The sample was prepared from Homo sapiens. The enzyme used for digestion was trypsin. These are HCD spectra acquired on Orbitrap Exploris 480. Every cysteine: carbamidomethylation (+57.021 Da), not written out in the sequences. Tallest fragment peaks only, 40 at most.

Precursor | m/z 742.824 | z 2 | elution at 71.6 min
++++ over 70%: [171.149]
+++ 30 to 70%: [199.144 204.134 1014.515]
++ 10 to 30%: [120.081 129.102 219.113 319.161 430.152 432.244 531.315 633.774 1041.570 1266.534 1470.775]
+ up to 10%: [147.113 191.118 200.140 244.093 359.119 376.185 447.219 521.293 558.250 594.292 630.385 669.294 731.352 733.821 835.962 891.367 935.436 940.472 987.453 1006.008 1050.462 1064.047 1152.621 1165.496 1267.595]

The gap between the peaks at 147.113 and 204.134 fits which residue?
The separation is 57.021, consistent with glycine (G) at residue mass 57.021.

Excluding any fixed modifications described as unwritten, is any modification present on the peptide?
No modifications to list.

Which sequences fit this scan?
* FATDDGFHFAGDGK, high, 99%

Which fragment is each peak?
y1 at 147.113, y2 at 204.134, y3 at 319.161, y4 at 376.185, y5 at 447.219, y6 at 594.292, y7 at 731.352, y9 at 935.436, y10 at 1050.462, y11 at 1165.496, y12 at 1266.534, y12 2+ at 633.774, y13 2+ at 669.294, b2 at 219.113, b8 at 891.367, y1-H2O at 129.102, a2 at 191.118, prec-H2O 2+ at 733.821, AGD internal at 244.093, immonium F at 120.081

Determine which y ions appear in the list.
y1, y2, y3, y4, y5, y6, y7, y9, y10, y11, y12 and y13.

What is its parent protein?
Integrin beta-2 (ITGB2, P05107), residues 261 to 274.